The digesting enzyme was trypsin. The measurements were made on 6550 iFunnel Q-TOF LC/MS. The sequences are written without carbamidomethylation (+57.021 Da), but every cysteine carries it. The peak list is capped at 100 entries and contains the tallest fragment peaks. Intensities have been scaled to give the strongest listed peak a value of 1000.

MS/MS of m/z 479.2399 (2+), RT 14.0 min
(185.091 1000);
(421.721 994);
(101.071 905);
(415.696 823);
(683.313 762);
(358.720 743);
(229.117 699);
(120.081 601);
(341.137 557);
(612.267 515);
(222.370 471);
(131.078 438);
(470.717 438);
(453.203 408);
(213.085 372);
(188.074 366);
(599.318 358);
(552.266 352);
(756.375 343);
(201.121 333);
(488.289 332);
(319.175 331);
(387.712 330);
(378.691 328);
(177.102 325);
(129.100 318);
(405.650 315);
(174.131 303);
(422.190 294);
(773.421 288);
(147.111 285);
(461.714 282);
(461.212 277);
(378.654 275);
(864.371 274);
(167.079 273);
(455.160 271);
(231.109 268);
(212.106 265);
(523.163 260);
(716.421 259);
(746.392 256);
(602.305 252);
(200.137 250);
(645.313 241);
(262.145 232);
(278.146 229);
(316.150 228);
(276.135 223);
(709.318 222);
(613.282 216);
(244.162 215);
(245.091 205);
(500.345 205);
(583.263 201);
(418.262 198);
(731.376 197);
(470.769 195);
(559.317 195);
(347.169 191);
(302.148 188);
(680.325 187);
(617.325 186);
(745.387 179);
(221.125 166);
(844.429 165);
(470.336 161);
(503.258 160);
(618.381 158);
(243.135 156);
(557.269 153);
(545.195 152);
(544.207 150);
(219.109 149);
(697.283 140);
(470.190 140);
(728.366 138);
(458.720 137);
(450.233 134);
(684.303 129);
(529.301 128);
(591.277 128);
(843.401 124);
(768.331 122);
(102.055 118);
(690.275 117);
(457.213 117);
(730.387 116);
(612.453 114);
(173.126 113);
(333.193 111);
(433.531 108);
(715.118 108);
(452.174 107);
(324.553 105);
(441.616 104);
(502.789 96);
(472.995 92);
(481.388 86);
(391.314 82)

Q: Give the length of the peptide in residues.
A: 8 amino acid residues.

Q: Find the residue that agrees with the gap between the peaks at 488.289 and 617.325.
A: A residue mass of 129.043, that of glutamate (E), matches the observed gap of 129.036.

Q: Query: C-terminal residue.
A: K, lysine.

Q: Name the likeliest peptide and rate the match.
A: DPQEPIMK, very high

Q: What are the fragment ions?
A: 101.07 Imm-Q | 102.06 Imm-E | 129.10 y1-18 | 147.11 y1 | 185.09 a2 | 213.09 b2 | 278.15 y2 | 341.14 b3 | 421.72 y7^2 | 452.17 b4-18 | 470.19 b4 | 470.72 parent-17^2 | 488.29 y4 | 599.32 y5-18 | 617.33 y5 | 680.33 b6 | 728.37 y6-17 | 745.39 y6

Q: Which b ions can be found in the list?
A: b2, b3, b4 and b6.

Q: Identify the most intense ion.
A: The ion a2 gives the peak at m/z 185.091; it corresponds to the first 2 residues (DP), charge 1+, minus CO.

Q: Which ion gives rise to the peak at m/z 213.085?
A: At m/z 213.085 the ion is b2, which denotes the first 2 residues (DP), charge 1+.